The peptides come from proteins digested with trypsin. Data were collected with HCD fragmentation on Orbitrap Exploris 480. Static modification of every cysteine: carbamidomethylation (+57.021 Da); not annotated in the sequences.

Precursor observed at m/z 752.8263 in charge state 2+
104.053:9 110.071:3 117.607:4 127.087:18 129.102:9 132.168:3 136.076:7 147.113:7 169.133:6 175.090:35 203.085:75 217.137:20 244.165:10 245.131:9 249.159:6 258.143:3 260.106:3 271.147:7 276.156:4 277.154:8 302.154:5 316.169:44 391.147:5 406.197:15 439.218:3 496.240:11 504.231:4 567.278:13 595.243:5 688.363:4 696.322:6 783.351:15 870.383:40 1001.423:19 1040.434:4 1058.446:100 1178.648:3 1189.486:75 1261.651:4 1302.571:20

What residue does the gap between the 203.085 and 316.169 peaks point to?
The peaks are 113.084 apart, matching leucine or isoleucine (L/I) with residue mass 113.084.

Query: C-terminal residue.
K = lysine.

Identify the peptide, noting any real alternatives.
AMIMGMSSEAGYEK, firm

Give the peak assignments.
[(1058.446, "y(10)+"), (1189.486, "y(11)+"), (203.085, "b(2)+"), (316.169, "b(3)+"), (870.383, "y(8)+"), (175.090, "a(2)+"), (217.137, "int(MI-CO)"), (1302.571, "y(12)+"), (1001.423, "y(9)+"), (783.351, "y(7)+"), (567.278, "y(5)+"), (496.240, "y(4)+"), (104.053, "immonium M"), (245.131, "int(MI)"), (129.102, "y(1)-H2O+"), (136.076, "immonium Y"), (147.113, "y(1)+"), (696.322, "y(6)+"), (302.154, "int(IMG)"), (595.243, "y(11)++"), (276.156, "y(2)+"), (1040.434, "y(10)-H2O+"), (504.231, "b(5)+"), (439.218, "y(3)+"), (258.143, "y(2)-H2O+")]

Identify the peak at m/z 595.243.
Peak at m/z 595.243, assigned y(11)++: the last 11 residues (MGMSSEAGYEK), charge 2+.